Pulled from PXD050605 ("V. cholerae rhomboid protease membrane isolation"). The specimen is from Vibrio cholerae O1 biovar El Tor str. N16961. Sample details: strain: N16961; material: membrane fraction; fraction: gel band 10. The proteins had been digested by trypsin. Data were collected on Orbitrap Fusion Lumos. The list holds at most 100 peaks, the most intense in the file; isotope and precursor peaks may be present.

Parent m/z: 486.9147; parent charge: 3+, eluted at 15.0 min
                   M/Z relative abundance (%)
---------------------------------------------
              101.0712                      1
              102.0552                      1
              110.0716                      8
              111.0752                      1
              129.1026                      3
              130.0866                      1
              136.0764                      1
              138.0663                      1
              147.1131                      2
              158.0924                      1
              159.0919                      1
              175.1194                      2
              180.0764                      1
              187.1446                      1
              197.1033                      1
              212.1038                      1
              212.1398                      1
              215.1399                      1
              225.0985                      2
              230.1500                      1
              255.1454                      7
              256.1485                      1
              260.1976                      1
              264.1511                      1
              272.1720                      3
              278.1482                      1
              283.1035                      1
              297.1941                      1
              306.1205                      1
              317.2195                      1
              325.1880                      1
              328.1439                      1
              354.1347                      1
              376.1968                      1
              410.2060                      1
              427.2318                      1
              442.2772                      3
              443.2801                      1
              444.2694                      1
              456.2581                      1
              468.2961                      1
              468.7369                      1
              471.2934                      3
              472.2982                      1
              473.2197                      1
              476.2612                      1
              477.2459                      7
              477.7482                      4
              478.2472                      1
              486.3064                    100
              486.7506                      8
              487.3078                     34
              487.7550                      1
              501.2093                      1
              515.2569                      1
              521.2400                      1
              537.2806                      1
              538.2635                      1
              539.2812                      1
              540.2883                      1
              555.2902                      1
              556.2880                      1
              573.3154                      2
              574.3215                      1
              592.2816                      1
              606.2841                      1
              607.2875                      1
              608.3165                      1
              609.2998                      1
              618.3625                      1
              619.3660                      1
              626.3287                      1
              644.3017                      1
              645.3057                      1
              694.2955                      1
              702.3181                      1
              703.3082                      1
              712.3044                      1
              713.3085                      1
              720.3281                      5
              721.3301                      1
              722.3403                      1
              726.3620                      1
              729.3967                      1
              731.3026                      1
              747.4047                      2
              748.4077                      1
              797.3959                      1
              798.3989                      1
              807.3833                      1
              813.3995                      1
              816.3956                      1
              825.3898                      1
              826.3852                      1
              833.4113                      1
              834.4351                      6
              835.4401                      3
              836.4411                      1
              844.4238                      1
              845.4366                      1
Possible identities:
- QALNQAINETNSR - 99%
Modifications: none; Molecular formula: C58H99N21O23; Calculated monoisotopic mass: 1457.7223 Da; Precursor error: +0.0 ppm; Explained intensity: 11%; Cleavages seen: 8 of 12; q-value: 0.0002; Source protein: MSHA biogenesis protein MshL (VC_0402, Q9KUV9); Precursor neutral mass: 1457.722 Da; Order not fixed by the main ion series: Q1-N4, N11-S12
Marked peaks: y4+ (477.2459), y6+ (720.3281), y1+ (175.1194), y6+ iso1 (721.3301), y4+ iso1 (478.2472), y5+ (606.2841), y7+ (833.4113), b6-NH3+ (609.2998), b5+ (555.2902), y6-NH3+ (703.3082), b6+ (626.3287), b5-NH3+ (538.2635), b4+ (427.2318), y7-NH3+ (816.3956), y3+ (376.1968), b5-H2O+ (537.2806), b6-H2O+ (608.3165), a1+ (101.0712), immonium E (102.0552), y6-H2O+ (702.3181), y1-NH3+ (158.0924), y5+ iso1 (607.2875), b4-NH3+ (410.2060)
Apparently also in the isolation window: HSEFPGGLK (2+), giving y1+ (147.1131), b2+ (225.0985), y2+ (260.1976), y3+ (317.2195), y5+ (471.2934), b4+ (501.2093), y6+ (618.3625), b7+ (712.3044), y7+ (747.4047), b8+ (825.3898), y8+ (834.4351)